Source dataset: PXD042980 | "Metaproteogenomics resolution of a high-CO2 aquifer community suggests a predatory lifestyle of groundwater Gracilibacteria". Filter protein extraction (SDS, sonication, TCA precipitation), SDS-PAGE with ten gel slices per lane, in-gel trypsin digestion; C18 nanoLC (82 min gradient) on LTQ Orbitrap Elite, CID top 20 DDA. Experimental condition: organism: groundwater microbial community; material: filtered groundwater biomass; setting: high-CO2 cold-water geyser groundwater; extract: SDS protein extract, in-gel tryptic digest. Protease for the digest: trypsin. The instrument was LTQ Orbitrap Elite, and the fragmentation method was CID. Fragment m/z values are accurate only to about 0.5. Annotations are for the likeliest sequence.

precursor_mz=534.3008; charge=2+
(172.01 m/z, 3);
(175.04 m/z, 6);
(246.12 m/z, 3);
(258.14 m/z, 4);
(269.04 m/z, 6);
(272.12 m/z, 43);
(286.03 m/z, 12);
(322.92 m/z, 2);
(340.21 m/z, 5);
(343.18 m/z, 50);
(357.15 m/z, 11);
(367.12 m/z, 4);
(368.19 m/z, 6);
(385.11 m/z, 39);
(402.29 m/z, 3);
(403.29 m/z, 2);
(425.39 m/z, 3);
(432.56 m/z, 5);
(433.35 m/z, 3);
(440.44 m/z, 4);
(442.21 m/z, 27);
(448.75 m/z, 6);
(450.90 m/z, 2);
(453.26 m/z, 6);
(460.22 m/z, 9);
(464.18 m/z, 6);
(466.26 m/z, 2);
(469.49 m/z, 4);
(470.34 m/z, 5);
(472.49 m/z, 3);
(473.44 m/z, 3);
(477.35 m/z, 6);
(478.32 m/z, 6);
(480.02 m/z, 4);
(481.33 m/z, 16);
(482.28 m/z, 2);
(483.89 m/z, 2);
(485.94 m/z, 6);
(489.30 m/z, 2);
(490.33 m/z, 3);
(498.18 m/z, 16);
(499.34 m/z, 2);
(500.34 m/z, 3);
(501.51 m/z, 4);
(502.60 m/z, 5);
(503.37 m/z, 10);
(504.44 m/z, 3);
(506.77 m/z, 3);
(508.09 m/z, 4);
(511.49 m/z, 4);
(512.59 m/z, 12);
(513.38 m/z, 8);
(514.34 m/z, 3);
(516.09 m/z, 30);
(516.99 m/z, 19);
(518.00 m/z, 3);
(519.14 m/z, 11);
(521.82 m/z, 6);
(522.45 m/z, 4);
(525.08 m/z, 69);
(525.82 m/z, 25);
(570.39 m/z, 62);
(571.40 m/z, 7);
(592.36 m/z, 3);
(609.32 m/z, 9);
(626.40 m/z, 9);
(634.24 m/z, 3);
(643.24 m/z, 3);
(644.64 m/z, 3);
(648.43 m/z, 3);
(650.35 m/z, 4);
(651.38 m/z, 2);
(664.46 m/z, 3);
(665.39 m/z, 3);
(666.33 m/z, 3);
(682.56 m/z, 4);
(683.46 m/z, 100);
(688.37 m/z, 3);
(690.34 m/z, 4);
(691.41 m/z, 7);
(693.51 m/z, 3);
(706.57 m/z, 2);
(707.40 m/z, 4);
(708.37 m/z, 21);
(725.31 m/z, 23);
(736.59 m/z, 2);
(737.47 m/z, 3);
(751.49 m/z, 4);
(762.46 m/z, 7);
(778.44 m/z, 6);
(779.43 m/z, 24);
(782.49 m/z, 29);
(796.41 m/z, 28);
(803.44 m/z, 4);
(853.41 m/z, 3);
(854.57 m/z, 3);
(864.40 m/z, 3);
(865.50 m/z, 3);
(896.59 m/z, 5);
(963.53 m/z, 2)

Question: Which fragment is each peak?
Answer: 175.04 y1 | 272.12 y2 | 343.18 y3 | 442.21 y4 | 570.39 y5 | 683.46 y6 | 782.49 y7 | 896.59 y8 | 172.01 b2 | 286.03 b3 | 385.11 b4 | 498.18 b5 | 626.40 b6 | 725.31 b7 | 796.41 b8 | 269.04 b3-NH3 | 367.12 b4-H2O | 368.19 b4-NH3 | 609.32 b6-NH3 | 707.40 b7-H2O | 708.37 b7-NH3 | 778.44 b8-H2O | 779.43 b8-NH3 | 258.14 a3 | 357.15 a4 | 525.08 precursor-H2O++ | 499.34 b5 isotope | 571.40 y5 isotope

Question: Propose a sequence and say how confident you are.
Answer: NGNVIQVAPR
Estimated probability: 99%